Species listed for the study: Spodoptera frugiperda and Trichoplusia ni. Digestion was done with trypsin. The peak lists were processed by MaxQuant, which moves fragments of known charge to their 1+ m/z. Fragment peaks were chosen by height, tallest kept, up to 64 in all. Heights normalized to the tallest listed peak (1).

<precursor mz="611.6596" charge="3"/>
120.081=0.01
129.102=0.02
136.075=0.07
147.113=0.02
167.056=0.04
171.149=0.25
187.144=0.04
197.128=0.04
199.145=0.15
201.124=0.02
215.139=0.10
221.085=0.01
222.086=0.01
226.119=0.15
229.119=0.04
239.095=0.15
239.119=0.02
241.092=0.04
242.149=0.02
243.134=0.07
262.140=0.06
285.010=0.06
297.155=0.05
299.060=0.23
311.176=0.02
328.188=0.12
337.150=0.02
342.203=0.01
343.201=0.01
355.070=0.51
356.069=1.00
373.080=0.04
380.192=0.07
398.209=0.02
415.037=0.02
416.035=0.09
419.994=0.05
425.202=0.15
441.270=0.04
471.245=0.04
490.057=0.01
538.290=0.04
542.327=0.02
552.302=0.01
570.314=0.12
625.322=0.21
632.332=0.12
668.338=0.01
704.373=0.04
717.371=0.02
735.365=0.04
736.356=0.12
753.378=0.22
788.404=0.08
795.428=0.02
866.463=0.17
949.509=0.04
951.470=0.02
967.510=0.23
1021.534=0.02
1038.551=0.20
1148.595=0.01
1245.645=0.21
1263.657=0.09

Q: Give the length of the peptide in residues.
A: Residue count: 16.

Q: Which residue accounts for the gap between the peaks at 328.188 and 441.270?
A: The step is 113.082; leucine or isoleucine (L/I) has residue mass 113.084 and matches it.

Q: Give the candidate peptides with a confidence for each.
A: VVEIEPQATLQSIYDK (near certain)

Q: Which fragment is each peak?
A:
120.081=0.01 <none>
129.102=0.02 <y1-H2O>
136.075=0.07 <imm. Y>
147.113=0.02 <y1>
167.056=0.04 <none>
171.149=0.25 <a2>
187.144=0.04 <internal-TL-CO>
197.128=0.04 <internal-TL-H2O>
199.145=0.15 <b2>
201.124=0.02 <internal-SI>
215.139=0.10 <internal-TL>
221.085=0.01 <none>
222.086=0.01 <none>
226.119=0.15 <internal-PQ>
229.119=0.04 <internal-VE>
239.095=0.15 <none>
239.119=0.02 <none>
241.092=0.04 <none>
242.149=0.02 <internal-LQ>
243.134=0.07 <internal-EI>
262.140=0.06 <y2>
285.010=0.06 <none>
297.155=0.05 <internal-PQA>
299.060=0.23 <none>
311.176=0.02 <none>
328.188=0.12 <b3>
337.150=0.02 <none>
342.203=0.01 <internal-VEI>
343.201=0.01 <none>
355.070=0.51 <none>
356.069=1.00 <none>
373.080=0.04 <none>
380.192=0.07 <none>
398.209=0.02 <none>
415.037=0.02 <none>
416.035=0.09 <none>
419.994=0.05 <none>
425.202=0.15 <y3>
441.270=0.04 <b4>
471.245=0.04 <internal-VEIE>
490.057=0.01 <none>
538.290=0.04 <y4>
542.327=0.02 <none>
552.302=0.01 <b5-H2O>
570.314=0.12 <b5>
625.322=0.21 <y5>
632.332=0.12 <y11^2>
668.338=0.01 <none>
704.373=0.04 <none>
717.371=0.02 <none>
735.365=0.04 <y6-H2O>
736.356=0.12 <y6-NH3>
753.378=0.22 <y6>
788.404=0.08 <none>
795.428=0.02 <b7>
866.463=0.17 <b8>
949.509=0.04 <b9-H2O>
951.470=0.02 <none>
967.510=0.23 <b9>
1021.534=0.02 <none>
1038.551=0.20 <y9>
1148.595=0.01 <y10-H2O>
1245.645=0.21 <y11-H2O>
1263.657=0.09 <y11>

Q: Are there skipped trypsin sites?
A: None present.

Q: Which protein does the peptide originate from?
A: NEDD8-activating enzyme E1 catalytic subunit (LOC113506420, A0A7E5WX37, Trichoplusia ni), residues 352 to 367.